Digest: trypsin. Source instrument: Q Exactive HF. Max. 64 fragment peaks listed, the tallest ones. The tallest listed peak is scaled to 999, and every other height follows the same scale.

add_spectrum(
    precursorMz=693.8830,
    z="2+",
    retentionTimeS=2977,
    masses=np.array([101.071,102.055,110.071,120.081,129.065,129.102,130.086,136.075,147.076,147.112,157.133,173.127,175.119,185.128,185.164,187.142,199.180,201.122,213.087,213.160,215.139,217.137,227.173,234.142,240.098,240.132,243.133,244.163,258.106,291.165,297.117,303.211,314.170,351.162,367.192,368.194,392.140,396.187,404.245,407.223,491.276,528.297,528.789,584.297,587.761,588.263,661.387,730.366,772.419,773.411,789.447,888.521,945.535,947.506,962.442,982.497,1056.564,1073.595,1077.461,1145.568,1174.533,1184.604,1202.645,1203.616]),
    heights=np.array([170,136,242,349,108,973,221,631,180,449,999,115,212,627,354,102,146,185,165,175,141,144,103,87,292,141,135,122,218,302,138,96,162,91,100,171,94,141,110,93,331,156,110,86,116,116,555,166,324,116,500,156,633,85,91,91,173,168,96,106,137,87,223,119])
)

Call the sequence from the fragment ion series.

From precursor m/z 693.8830 and charge 2+, the neutral mass comes to 1385.751 Da.

From a start of water plus a proton (19.018), the y ions read from the C-terminal end:
y1 147.112: +128.094 = K
y2 234.142: +87.030 = S
y3 291.165: +57.023 = G
y4 404.245: +113.080 = L/I
y5 491.276: +87.031 = S
y7 661.387: +170.111 = a gap (could be A + V, or G + L/I, in either order)
y8 789.447: +128.060 = Q
y9 888.521: +99.074 = V
y10 945.535: +57.014 = G
y11 1073.595: +128.060 = Q
y12 1202.645: +129.050 = E
Subtract the last y ion from the whole peptide (MH+): 184.11 = a gap (could be A + L/I, in either order)

The b series goes from the N-terminus, and its starting value is a proton (1.007):
b2 185.128: +184.121 = a gap (could be A + L/I, in either order)
b3 314.170: +129.042 = E

So far the sequence reads <184.121>EQGVQ<170.111>SLGSK, with masses in place of the unread parts. Mass does not tell L from I, so L stands for either.

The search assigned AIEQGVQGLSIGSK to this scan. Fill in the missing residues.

Gap 184.121 -> AI (184.121)
Gap 170.111 -> GL (170.106)
The peptide's calculated mass is 1385.751 Da.

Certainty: near certain, 99%
Annotation: 101.071 is imm Q; 102.055 is imm E; 129.102 is y1-H2O+; 130.086 is y1-NH3+; 147.112 is y1+; 157.133 is a2+; 173.127 is int LS-CO; 185.128 is b2+; 201.122 is int LS; 215.139 is int IE-CO; 234.142 is y2+; 240.098 is int EQ-H2O; 243.133 is int IE; 258.106 is int EQ; 291.165 is y3+; 314.170 is b3+; 404.245 is y4+; 491.276 is y5+; 528.297 is y11-H2O++; 528.789 is y11-NH3++; 661.387 is y7+; 772.419 is y8-NH3+; 789.447 is y8+; 888.521 is y9+; 945.535 is y10+; 1056.564 is y11-NH3+; 1073.595 is y11+; 1202.645 is y12+